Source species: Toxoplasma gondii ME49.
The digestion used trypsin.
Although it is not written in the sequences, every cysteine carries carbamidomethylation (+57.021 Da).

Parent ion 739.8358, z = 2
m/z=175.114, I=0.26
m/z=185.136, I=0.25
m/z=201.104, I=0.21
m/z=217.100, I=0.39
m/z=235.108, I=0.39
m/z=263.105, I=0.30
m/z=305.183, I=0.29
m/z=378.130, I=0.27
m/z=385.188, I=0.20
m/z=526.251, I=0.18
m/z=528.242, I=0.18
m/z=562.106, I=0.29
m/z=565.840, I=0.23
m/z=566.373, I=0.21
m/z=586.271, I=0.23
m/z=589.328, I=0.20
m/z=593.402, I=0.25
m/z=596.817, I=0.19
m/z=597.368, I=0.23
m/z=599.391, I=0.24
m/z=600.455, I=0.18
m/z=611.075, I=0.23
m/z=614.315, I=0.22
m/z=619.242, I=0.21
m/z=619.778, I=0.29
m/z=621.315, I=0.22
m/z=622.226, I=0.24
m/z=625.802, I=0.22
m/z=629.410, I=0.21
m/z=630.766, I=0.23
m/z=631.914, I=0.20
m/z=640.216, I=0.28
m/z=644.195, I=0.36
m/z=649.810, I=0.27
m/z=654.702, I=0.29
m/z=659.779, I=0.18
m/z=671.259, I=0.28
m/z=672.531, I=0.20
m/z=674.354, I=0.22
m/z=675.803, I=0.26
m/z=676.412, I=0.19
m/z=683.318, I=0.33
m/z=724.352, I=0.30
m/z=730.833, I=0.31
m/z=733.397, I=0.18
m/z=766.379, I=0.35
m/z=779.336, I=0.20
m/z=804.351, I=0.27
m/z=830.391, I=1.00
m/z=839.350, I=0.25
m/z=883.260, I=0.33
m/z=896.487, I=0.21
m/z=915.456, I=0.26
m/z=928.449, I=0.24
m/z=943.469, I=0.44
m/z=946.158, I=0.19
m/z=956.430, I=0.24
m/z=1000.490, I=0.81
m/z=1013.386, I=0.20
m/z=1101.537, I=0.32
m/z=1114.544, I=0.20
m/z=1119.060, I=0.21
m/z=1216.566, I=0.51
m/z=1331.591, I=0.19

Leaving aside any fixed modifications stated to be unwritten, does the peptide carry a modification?
The answer is no.

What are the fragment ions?
830.391 → y(7)
1000.490 → y(9)
1216.566 → y(11)
943.469 → y(8)
235.108 → a(2)
683.318 → y(6)
1101.537 → y(10)
730.833 → p-H2O 2+
263.105 → b(2)
305.183 → y(3)
378.130 → b(3)
1331.591 → y(12)

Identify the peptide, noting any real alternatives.
FDDTGLFCFAGTK
Confidence: 99%
Other contenders: nothing close